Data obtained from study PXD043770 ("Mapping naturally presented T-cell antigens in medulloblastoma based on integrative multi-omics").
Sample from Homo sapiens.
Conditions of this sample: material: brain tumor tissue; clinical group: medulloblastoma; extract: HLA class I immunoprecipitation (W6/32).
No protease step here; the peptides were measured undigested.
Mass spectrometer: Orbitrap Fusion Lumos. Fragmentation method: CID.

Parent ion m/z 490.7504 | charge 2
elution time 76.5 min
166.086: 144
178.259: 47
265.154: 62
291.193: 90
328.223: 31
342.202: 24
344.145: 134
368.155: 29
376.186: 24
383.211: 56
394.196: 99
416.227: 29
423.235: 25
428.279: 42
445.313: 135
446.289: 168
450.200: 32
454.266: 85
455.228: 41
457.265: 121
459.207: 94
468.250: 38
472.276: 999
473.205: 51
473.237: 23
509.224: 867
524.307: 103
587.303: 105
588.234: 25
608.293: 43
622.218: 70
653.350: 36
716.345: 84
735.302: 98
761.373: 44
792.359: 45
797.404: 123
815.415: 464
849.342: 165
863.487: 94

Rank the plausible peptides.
{"SATLVDEVF": 0.99}

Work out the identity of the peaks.
166.086 y1 +F, 265.154 y2 +V, 394.196 y3 +E, 509.224 y4 +D, 608.293 y5 +V, 472.276 b5, 587.303 b6 +D, 716.345 b7 +E, 815.415 b8 +V, 376.186 y3-H2O, 454.266 b5-H2O, 797.404 b8-H2O, 344.145 internal-VDE